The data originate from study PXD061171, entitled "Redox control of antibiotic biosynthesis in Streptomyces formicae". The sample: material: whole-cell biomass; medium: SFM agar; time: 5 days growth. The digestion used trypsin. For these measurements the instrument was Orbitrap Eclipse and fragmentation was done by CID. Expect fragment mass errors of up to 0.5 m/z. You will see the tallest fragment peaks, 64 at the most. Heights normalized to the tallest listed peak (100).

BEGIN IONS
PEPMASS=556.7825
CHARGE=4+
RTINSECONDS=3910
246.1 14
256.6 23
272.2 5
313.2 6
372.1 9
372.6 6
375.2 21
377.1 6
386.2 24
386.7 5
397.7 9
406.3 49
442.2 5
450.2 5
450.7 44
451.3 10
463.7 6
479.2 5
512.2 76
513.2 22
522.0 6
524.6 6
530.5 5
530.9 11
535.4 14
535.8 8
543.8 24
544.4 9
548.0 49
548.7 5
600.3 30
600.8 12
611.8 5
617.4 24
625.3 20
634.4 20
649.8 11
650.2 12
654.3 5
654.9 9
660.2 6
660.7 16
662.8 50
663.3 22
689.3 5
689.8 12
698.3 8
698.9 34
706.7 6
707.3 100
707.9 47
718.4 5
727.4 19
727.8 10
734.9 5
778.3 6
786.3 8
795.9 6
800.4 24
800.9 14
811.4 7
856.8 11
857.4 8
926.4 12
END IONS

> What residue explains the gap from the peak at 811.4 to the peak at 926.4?
Taking the difference yields 115.0, in agreement with aspartate (D), residue mass 115.0.

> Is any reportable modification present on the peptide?
Yes; a TMTpro tag on the N-terminus.

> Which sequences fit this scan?
[TMTpro]-QSNHEGELVDWIHEAR, near certain, 99%

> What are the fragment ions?
b10^2+	707.3
y4	512.2
y11^2+	662.8
y6^2+	406.3
b5^2+	450.7
b8^2+	600.3
b11^2+	800.4
b4^2+	386.2
b7^2+	543.8
y4^2+	256.6
y3	375.2
b3 or y10^2+	634.4
y5	625.3
y12^2+	727.4
y2	246.1
y7	926.4
b12^2+	856.8
y13^3+	530.9
b9^2+	649.8
y6	811.4
y5^2+	313.2
y13^2+	795.9
y7^2+	463.7

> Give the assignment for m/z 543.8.
Peak at m/z 543.8, assigned b7^2+: the first 7 residues (QSNHEGE), charge 2+.

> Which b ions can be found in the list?
b4, b5, b7, b8, b9, b10, b11 and b12.